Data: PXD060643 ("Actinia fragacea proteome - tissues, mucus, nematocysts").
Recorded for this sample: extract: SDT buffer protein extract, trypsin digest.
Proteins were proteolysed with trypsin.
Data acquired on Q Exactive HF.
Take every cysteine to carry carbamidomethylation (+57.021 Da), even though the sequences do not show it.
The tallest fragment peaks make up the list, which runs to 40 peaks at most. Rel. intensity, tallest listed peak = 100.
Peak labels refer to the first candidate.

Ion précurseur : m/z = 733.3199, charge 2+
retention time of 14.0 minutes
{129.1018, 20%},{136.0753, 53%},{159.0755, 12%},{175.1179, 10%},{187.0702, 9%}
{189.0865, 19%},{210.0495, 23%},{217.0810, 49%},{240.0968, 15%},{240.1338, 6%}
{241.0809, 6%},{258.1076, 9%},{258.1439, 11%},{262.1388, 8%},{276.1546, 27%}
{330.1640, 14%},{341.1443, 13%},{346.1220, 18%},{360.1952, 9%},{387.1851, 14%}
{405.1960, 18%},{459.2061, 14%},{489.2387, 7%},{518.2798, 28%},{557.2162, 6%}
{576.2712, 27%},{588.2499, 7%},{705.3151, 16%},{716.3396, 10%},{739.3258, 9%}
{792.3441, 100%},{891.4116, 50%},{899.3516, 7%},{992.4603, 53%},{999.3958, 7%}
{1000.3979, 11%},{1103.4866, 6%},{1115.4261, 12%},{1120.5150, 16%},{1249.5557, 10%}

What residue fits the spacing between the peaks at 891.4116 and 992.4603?
The difference is 101.0487, which corresponds to threonine (T), residue mass 101.0477.

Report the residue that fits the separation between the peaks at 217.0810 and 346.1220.
The separation is 129.0410, consistent with glutamate (E) at residue mass 129.0426.

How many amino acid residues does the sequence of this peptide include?
A total of 13 residues.

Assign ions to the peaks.
y1 at 175.12; a2 at 189.09; b2 at 217.08; EQ-18 internal at 240.10; EQ internal at 258.11; b3 at 346.12; y3 at 360.20; y4 at 489.24; b5-18 at 557.22; y5 at 576.27; y6 at 705.32; y7 at 792.34; y8 at 891.41; y9 at 992.46; y10-17 at 1103.49; y10 at 1120.52; y11 at 1249.56

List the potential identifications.
1. SEEQTVSESENAR [0.90]

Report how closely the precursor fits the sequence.
The m/z should be 733.3237 in theory, so the error is -5.2 ppm.

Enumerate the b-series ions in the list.
b2 and b3.

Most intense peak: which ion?
Ion y7 is the peak at m/z 792.3441: the last 7 residues (SESENAR), charge 1+.

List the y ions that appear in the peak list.
y1, y3, y4, y5, y6, y7, y8, y9, y10 and y11.